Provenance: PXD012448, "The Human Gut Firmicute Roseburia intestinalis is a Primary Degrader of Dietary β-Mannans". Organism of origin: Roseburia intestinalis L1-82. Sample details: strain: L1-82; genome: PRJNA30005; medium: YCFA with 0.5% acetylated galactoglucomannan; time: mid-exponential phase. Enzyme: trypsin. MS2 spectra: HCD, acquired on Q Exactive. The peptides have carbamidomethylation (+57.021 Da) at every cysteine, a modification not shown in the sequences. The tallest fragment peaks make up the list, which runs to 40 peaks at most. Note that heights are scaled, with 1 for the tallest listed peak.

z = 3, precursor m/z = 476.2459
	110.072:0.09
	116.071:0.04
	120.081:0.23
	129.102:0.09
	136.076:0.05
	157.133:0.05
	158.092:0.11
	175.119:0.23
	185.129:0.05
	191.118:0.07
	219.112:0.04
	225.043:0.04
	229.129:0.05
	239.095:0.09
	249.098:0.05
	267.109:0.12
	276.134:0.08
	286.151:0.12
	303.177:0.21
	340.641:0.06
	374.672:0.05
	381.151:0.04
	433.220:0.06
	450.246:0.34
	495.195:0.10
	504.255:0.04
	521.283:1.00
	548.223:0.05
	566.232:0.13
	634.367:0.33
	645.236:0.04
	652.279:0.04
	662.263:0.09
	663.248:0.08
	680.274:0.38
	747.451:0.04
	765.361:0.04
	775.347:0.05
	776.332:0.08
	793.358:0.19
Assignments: 175.119 y1 +R, 303.177 y3 +GA, 450.246 y4 +F, 521.283 y5 +A, 634.367 y6 +I, 747.451 y7 +I, 267.109 b2 +EH, 381.151 b3 +N, 495.195 b4 +N, 566.232 b5 +A, 680.274 b6 +N, 340.641 b6++, 793.358 b7 +I, 158.092 y1-NH3, 229.129 y2-NH3, 286.151 y3-NH3, 433.220 y4-NH3, 504.255 y5-NH3, 249.098 b2-H2O, 239.095 b4-H2O++, 548.223 b5-H2O, 662.263 b6-H2O, 663.248 b6-NH3, 775.347 b7-H2O, 776.332 b7-NH3, 652.279 a6, 765.361 a7, 157.133 int(IA-CO), 185.129 int(IA), 191.118 int(AF-CO), 219.112 int(AF), 276.134 int(AFG), 110.072 immonium H, 120.081 immonium F
Leading candidate: EHNNANIIAFGAR
P(correct): 99%
Modified residues: none; Precursor mass error: +3.2 ppm; Explained intensity: 94%; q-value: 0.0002; Taxon: Roseburia intestinalis